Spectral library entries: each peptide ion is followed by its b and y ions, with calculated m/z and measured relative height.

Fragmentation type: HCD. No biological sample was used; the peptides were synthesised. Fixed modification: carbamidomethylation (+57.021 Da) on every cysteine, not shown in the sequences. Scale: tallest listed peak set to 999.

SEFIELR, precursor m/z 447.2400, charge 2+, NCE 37
175.12:483 "y1"
217.08:553 "b2"
265.67:13 "y4(2+)"
288.20:851 "y2"
339.20:27 "y5(2+)"
364.15:30 "b3"
417.25:539 "y3"
530.33:552 "y4"
677.40:999 "y5"
806.44:31 "y6"

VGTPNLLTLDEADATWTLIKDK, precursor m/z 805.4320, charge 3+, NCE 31
147.11:471 "y1"
258.14:383 "b3"
262.14:378 "y2"
390.23:999 "y3"
503.32:594 "y4"
538.31:243 "y9(2+)"
616.40:399 "y5"
631.34:185 "y11(2+)"
717.45:695 "y6"
753.38:209 "y13(2+)"
809.92:240 "y14(2+)"
860.44:726 "y15(2+)"
903.53:670 "y7"
916.99:492 "y16(2+)"
1004.58:386 "y8"
1075.61:527 "y9"
1190.64:349 "y10"
1261.68:262 "y11"
1390.72:324 "y12"
1505.75:559 "y13"
1618.83:271 "y14"
1719.88:324 "y15"

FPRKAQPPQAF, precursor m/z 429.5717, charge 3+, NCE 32
166.09:999 "y1"
237.12:186 "y2"
245.13:10 "b2"
364.71:74 "b6(2+)"
401.23:28 "b3"
413.24:434 "b7(2+)"
443.74:12 "y8(2+)"
461.77:278 "b8(2+)"
525.80:323 "b9(2+)"
529.32:18 "b4"
559.29:11 "y5"
561.31:162 "b10(2+)"
600.36:39 "b5"
728.42:394 "b6"
825.47:53 "b7"

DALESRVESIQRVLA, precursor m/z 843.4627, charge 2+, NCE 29
187.07:34 "b2"
203.14:40 "y2"
300.16:49 "b3"
429.20:29 "b4"
458.31:16 "y4"
585.85:18 "y10(2+)"
586.37:18 "y5"
629.37:417 "y11(2+)"
672.33:43 "b6"
692.86:184 "b12(2+)"
693.89:22 "y12(2+)"
699.45:16 "y6"
742.40:66 "b13(2+)"
750.43:39 "y13(2+)"
771.40:19 "b7"
785.95:999 "y14(2+)"
798.94:174 "b14(2+)"
900.44:128 "b8"
915.53:58 "y8"
987.47:21 "b9"
1014.59:50 "y9"
1100.56:57 "b10"
1228.62:15 "b11"